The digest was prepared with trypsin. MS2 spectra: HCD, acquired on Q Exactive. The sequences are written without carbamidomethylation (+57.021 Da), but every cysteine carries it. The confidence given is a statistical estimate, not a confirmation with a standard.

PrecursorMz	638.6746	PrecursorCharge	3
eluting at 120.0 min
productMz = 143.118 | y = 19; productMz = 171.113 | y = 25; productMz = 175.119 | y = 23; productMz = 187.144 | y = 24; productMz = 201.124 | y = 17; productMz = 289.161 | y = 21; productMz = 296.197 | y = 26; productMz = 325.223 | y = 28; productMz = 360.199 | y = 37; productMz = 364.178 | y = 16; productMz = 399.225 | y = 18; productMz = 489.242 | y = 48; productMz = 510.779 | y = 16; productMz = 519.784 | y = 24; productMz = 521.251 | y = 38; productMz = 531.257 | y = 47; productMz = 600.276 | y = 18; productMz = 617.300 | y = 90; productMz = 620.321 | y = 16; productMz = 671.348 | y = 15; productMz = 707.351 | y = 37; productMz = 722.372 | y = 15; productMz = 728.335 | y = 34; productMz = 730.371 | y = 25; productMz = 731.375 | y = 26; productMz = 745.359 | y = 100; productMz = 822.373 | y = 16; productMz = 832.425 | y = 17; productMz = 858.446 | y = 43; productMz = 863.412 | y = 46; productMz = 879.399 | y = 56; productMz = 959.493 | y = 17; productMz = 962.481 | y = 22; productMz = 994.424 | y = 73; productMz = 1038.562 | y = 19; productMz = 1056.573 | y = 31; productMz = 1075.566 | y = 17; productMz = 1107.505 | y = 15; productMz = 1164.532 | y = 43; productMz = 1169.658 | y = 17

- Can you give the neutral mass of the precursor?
  1913.002 Da = 3 × (m/z − 1.00728).

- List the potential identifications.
  KPVPPFTTSTLQQEANR
Assignment confidence: near certain, 99%
Also possible: none found

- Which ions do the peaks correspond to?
    175.119 y(1)
  289.161 y(2)
  325.223 b(3)
  360.199 y(3)
  364.178 y(6)-H2O++
  489.242 y(4)
  519.784 b(10)-H2O++
  600.276 y(5)-NH3
  617.300 y(5)
  728.335 y(6)-NH3
  745.359 y(6)
  858.446 y(7)
  959.493 y(8)
  1038.562 b(10)-H2O
  1056.573 b(10)
  1169.658 b(11)

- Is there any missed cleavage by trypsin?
  Count: 0.

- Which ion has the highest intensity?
  m/z 745.359 is identified as y(6), representing the last 6 residues (QQEANR), charge 1+.

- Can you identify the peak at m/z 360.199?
  The signal at m/z 360.199 corresponds to y(3), namely the last 3 residues (ANR), charge 1+.